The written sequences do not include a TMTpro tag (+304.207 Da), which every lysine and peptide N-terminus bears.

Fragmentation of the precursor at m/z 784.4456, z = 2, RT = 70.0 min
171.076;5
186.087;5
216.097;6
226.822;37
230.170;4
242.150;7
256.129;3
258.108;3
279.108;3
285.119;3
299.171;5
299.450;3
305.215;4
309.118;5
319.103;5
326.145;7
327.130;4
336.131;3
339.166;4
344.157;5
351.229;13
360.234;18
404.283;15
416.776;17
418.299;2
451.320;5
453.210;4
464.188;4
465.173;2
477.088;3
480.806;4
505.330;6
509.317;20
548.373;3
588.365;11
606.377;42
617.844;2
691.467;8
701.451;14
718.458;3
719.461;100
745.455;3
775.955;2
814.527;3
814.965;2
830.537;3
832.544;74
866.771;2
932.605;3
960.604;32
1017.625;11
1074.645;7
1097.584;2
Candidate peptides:
1. VTTIIQGGTSSVT (99%)
Molecular formula: C61[13C]7H119N15[15N]2O24; Explained intensity: 64%; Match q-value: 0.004; Measured neutral mass: 1566.877 Da; Order taken from the database: T9-T13
Peak identities: [(186.087, "int(QG)"), (216.097, "int(GGT)"), (242.150, "int(IQ)"), (299.171, "int(IQG)"), (305.215, "whole tag"), (344.157, "int(QGGT)"), (404.283, "b1"), (505.330, "b2"), (588.365, "b3-H2O"), (606.377, "b3"), (691.467, "a4"), (701.451, "b4-H2O"), (719.461, "b4"), (814.527, "b5-H2O"), (832.544, "b5"), (932.605, "a6"), (960.604, "b6"), (1017.625, "b7"), (1074.645, "b8")]

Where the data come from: Enzyme used for proteolysis: trypsin. The spectra were recorded on Orbitrap Fusion Lumos.